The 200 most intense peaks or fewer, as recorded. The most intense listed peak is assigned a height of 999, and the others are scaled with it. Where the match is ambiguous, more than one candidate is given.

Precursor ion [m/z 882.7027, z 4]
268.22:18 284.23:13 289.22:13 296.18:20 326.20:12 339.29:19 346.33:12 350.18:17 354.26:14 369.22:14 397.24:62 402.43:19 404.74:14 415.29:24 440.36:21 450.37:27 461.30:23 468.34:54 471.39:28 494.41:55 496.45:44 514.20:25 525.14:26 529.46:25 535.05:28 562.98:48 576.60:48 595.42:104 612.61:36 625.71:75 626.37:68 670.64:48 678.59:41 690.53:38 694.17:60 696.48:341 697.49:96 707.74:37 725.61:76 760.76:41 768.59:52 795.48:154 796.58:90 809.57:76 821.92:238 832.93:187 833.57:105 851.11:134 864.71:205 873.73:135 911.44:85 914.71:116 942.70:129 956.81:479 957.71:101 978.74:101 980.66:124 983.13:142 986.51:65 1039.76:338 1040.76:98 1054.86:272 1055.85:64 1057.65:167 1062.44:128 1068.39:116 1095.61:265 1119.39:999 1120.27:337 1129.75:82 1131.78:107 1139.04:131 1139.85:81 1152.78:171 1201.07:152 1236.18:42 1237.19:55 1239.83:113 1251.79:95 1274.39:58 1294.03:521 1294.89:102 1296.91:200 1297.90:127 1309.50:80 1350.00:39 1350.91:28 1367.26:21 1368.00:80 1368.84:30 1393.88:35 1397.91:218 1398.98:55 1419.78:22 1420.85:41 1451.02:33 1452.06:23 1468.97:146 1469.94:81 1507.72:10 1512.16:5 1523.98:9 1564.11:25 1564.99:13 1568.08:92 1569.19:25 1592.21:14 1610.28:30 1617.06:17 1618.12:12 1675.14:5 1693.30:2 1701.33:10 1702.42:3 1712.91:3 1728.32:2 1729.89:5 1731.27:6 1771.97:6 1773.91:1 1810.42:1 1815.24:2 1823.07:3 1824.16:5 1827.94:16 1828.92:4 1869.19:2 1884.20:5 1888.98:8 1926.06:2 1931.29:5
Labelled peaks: 494.41: y4, 595.42: y5, 696.48: y6, 795.48: y7, 942.70: y8, 1057.65: y9, 529.46: y9²⁺, 1420.85: y12, 760.76: y13²⁺, 914.71: y16²⁺, 983.13: y17²⁺, 1068.39: y19²⁺, 1309.50: y25²⁺, 980.66: y28³⁺, 1062.44: y30³⁺, 1095.61: y31³⁺, 911.44: b8, 1152.78: b11, 1251.79: b12, 626.37: b12²⁺, 1393.88: b14, 1451.02: b15, 1564.11: b16, 851.11: b17²⁺, 1054.86: b21²⁺, 1119.39: b22²⁺, 1201.07: b23²⁺, 1294.03: b25²⁺, 1367.26: b26²⁺, 978.74: b28³⁺, 678.59: y6-H2O, 956.81: b19²⁺ or y27³⁺, 1039.76: y18²⁺ or b10, 1139.04: y21²⁺ or y32³⁺, 697.49: y6 isotope, 796.58: y7 isotope, 1452.06: b15 isotope, 1564.99: b16 isotope
Assignment: LMVDMAHIAGLVAAGLHPNPVEYADFVTTTTHK(+8)
Estimated probability: 0.99
Modifications: a heavy SILAC label on K33 | Formula: C152[13C]6H247N39[15N]2O46S2 | Precursor mass error: -0.4 ppm | Backbone bonds with an ion: 20 of 32 | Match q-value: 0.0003 | Source protein: Serine hydroxymethyltransferase (glyA, A6QIV7) | Organism: Staphylococcus aureus

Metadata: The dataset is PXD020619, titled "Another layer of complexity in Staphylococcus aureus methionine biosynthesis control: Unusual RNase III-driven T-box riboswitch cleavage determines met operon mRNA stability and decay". The sample material stems from Staphylococcus aureus subsp. aureus str. Newman. Experimental condition: strain: Newman; material: cells; medium: chemically defined medium without methionine; treatment: methionine addition after methionine deprivation; dose: 10 mM methionine. Proteins were proteolysed with trypsin. The fragment scans are low resolution (about ±0.5 m/z).